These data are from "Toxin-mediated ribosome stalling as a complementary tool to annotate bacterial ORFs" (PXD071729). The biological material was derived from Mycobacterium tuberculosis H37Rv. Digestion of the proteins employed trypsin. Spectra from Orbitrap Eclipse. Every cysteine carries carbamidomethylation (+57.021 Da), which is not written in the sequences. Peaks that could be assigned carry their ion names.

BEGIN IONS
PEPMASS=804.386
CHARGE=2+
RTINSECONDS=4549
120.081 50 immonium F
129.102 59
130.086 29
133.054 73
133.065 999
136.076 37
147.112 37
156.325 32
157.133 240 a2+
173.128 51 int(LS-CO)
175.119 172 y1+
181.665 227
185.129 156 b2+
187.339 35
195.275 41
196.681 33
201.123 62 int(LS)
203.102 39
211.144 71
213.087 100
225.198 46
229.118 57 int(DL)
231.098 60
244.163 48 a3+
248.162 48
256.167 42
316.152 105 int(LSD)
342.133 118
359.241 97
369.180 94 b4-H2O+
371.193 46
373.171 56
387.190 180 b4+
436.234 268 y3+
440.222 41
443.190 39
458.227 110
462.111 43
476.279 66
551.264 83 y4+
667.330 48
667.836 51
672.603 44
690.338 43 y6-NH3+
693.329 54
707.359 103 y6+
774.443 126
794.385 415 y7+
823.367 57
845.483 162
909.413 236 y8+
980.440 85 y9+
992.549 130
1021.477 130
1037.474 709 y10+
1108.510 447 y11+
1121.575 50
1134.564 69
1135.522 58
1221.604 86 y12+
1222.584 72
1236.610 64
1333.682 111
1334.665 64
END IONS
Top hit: ALSDLAGADSGVDFNR
Assignment confidence: firm
Explained intensity: 49%
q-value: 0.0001
Protein match: 5'-methylthioadenosine/S-adenosylhomocysteine nucleosidase (mtnN, P9WJM3)
Taxon: Mycobacterium tuberculosis
Measured neutral mass: 1606.757 Da
Another precursor seems to contribute: SSTPDEFAGQIDITK (2+), giving 147.112 (y1+); 248.162 (y2+); 476.279 (y4+); 774.443 (y7+); 845.483 (y8+); 992.549 (y9+); 1333.682 (y12+)